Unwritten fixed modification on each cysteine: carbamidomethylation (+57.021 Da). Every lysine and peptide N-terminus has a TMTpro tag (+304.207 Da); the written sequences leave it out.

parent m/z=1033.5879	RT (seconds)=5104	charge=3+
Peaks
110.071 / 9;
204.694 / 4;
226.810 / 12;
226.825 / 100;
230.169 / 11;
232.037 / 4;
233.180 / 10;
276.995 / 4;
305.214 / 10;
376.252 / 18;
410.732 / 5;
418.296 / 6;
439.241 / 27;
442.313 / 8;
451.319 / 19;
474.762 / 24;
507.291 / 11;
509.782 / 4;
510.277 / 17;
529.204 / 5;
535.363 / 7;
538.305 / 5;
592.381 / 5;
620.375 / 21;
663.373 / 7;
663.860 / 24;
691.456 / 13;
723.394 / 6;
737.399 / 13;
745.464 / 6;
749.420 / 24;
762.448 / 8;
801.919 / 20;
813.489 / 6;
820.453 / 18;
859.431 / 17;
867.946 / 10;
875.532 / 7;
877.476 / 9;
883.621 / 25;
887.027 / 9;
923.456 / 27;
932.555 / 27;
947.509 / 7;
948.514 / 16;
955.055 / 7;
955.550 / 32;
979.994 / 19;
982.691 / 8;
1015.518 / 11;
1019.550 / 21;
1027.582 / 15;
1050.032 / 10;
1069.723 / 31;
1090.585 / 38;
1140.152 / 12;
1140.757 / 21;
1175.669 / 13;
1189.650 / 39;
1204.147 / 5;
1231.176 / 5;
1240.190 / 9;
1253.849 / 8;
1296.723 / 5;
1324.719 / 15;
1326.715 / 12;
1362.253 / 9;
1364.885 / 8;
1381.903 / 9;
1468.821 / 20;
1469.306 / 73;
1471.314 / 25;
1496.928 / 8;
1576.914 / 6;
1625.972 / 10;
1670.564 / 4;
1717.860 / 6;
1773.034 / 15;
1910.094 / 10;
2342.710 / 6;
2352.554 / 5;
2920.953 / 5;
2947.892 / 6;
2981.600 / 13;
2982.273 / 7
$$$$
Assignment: AMIEAGAAAVHFEDQLASVKK
ID confidence: confident
PTMs: only the fixed ones
Molecular formula: C120[13C]21H231N29[15N]6O39S
Calculated monoisotopic mass: 3097.7416 Da
Precursor mass error: +0.1 ppm
Explained intensity: 60%
Bond coverage: 20 of 20
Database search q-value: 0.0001
Precursor neutral mass: 3097.742 Da
Fragment assignments: 110.071 Imm-H, 305.214 intact tag, 376.252 b1, 442.313 y2 2+, 451.319 y1, 507.291 b2, 529.204 internal HFED, 535.363 y4 2+, 592.381 a3, 620.375 b3, 663.860 b11 2+, 691.456 y7 2+, 737.399 b12 2+, 749.420 b4, 801.919 b13 2+, 813.489 y9 2+, 820.453 b5, 859.431 b14 2+, 877.476 b6, 883.621 y2, 887.027 y10 2+, 923.456 b15 2+, 948.514 b7, 955.550 y11 2+, 979.994 b16 2+, 982.691 y3, 1015.518 b17 2+, 1019.550 b8, 1027.582 parent-H2O 3+, 1050.032 b18-H2O 2+, 1069.723 y4, 1090.585 b9, 1140.152 y16 2+, 1140.757 y5, 1175.669 y17 2+, 1189.650 b10, 1231.176 y18-H2O 2+, 1240.190 y18 2+, 1253.849 y6, 1296.723 y19 2+, 1324.719 b20 2+, 1326.715 b11, 1362.253 y20 2+, 1364.885 y7-NH3, 1381.903 y7, 1496.928 y8, 1625.972 y9, 1717.860 b14, 1773.034 y10, 1910.094 y11

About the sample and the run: Proteins were digested with trypsin. Tandem mass spectra were obtained on Orbitrap Fusion Lumos.